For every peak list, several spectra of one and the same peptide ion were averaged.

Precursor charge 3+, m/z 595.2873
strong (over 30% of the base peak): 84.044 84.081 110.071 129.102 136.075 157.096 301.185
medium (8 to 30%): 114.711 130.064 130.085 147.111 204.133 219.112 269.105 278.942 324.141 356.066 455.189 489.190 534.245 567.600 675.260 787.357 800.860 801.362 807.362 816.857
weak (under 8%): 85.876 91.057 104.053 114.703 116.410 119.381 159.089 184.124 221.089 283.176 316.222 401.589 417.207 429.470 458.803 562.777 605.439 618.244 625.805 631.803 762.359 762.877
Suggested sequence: VGYMHWYQQK[Hex]PGK
How sure: probable, 90%
Modifications: a hexose on K10 | Chemical formula: C82H118N20O23S | Intensity explained: 70%
Peak identities: 147.111 [y1], 204.133 [y2], 301.185 [y3], 157.096 [b2], 130.085 [y1-NH3], 283.176 [y3-H2O], 129.102 [a2], 221.089 [GY internal], 269.105 [MH internal], 324.141 [HW internal], 455.189 [MHW internal], 489.190 [GYMH internal], 618.244 [YMHW internal], 84.044 [immonium Q-NH3], 84.081 [immonium K-NH3], 104.053 [immonium M], 110.071 [immonium H], 136.075 [immonium Y], 159.089 [immonium W]

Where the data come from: The fragmentation method was HCD.